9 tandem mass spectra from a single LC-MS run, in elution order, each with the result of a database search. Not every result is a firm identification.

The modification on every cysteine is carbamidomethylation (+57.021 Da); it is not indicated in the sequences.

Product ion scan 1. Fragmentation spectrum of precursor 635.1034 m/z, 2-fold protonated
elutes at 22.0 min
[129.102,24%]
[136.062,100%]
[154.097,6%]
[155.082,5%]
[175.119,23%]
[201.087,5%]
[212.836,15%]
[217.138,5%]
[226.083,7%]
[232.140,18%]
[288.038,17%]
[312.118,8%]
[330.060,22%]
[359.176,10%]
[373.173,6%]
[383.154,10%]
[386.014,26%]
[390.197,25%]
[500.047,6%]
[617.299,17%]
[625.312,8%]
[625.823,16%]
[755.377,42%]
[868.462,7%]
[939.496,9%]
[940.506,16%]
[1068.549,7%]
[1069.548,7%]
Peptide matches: unknown

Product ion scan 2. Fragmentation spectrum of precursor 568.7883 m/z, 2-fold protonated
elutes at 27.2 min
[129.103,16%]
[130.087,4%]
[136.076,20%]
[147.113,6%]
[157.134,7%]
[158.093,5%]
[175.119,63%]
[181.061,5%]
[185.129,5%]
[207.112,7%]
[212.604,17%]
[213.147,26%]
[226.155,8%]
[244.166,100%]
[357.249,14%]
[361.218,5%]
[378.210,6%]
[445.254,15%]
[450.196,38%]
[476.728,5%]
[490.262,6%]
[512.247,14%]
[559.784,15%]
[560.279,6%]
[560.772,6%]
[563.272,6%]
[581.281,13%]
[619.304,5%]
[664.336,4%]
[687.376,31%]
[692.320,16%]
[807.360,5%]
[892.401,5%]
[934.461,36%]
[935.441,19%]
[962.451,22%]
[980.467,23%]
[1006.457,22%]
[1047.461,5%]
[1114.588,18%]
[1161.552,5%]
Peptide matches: not identified

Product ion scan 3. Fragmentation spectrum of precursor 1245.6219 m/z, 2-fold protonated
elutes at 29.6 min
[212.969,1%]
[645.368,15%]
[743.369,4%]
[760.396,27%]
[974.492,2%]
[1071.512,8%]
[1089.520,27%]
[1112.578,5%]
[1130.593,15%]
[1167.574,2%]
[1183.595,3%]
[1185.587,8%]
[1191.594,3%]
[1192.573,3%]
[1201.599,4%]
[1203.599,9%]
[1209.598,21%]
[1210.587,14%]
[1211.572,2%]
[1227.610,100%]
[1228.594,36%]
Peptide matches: no peptide assigned

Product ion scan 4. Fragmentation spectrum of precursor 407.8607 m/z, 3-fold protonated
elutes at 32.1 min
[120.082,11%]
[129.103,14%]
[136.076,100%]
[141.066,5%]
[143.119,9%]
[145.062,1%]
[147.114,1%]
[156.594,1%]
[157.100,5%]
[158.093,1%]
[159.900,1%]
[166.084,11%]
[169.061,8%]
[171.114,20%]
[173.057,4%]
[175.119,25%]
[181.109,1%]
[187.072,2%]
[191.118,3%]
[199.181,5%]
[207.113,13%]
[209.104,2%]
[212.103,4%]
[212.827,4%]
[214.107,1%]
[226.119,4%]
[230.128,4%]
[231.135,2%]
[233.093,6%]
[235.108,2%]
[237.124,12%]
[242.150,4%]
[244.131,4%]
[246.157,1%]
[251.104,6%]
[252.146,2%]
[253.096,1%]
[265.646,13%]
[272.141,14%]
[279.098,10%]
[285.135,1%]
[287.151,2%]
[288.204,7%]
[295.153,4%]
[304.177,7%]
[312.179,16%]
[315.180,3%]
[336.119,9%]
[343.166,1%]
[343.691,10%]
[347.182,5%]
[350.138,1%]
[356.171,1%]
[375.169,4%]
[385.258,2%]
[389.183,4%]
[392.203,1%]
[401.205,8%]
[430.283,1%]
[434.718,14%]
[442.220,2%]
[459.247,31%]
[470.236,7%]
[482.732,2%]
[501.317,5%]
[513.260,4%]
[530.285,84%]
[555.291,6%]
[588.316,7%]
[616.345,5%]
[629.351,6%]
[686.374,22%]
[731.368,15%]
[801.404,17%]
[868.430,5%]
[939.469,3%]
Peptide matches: unassigned
Seems to contain ions of: IGLAHDDAALAR, charge 3, m/z 408.22; its peaks: b2 (171.11), y1 (175.12), y2 (246.16), y5 (501.32), y6 (616.35), y7 (731.37), y8 (868.43), y9 (939.47)

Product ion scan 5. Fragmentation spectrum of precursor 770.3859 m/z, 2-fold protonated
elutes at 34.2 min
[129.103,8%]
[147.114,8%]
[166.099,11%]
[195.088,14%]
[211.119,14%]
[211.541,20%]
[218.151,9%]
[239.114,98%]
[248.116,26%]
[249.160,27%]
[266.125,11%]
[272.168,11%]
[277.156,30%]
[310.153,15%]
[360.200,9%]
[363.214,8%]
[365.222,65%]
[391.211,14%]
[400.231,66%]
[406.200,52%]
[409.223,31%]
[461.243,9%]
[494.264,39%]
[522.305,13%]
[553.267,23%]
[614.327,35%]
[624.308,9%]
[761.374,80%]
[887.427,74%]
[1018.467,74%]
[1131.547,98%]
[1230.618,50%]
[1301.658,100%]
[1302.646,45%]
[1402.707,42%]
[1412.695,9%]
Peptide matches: not identified

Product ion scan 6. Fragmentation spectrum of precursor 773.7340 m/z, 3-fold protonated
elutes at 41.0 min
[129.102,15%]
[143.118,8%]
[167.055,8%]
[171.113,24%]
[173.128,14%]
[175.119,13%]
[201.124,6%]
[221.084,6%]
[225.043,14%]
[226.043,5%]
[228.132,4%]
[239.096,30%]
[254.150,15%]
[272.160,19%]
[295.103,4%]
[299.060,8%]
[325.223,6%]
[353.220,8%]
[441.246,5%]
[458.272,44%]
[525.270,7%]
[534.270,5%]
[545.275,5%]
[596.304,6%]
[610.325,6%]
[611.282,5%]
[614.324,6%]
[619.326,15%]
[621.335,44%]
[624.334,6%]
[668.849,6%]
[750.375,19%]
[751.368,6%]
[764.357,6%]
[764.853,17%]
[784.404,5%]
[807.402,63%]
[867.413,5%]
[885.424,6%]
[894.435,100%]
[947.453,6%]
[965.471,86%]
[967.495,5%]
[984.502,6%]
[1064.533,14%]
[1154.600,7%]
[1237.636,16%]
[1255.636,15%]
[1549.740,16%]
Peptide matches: none found

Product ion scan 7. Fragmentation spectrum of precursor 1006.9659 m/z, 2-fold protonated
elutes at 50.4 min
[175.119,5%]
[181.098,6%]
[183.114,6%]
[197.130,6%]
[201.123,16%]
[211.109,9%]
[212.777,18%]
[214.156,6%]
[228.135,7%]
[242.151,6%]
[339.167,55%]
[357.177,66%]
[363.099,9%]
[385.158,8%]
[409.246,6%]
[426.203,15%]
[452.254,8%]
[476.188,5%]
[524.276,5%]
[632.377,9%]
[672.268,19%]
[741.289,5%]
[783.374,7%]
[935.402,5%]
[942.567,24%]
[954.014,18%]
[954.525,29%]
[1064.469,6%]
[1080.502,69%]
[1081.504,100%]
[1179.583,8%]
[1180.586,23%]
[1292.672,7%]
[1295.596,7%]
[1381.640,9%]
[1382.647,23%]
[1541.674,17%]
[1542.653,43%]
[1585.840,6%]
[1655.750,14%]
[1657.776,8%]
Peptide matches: unknown

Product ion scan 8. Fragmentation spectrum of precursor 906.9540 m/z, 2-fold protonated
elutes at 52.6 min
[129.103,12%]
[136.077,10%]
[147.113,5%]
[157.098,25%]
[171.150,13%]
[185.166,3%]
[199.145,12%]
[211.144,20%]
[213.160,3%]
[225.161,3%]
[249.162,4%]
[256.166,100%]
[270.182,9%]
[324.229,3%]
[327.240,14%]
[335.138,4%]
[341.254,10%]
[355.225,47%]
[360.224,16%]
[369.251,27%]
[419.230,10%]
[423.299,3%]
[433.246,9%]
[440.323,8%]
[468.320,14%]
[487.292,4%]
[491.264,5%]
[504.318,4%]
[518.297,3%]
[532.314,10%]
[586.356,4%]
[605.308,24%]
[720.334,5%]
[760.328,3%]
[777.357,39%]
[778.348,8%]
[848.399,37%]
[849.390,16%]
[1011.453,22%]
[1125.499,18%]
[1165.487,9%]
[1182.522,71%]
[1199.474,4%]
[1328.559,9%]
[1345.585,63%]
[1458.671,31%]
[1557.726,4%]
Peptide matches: unassigned

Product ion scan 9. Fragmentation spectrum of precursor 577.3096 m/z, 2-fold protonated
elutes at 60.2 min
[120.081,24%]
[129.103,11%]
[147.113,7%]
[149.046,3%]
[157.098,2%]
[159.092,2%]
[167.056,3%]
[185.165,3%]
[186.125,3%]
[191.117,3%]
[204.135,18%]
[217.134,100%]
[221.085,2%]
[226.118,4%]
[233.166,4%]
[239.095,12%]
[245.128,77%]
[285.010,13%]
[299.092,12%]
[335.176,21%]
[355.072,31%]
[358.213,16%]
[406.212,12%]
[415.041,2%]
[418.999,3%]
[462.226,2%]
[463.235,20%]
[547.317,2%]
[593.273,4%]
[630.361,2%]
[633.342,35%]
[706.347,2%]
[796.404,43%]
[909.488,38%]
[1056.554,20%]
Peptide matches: unassigned

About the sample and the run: Origin (species): Brucella abortus. The protease here was trypsin. Mass spectrometer used: Q Exactive.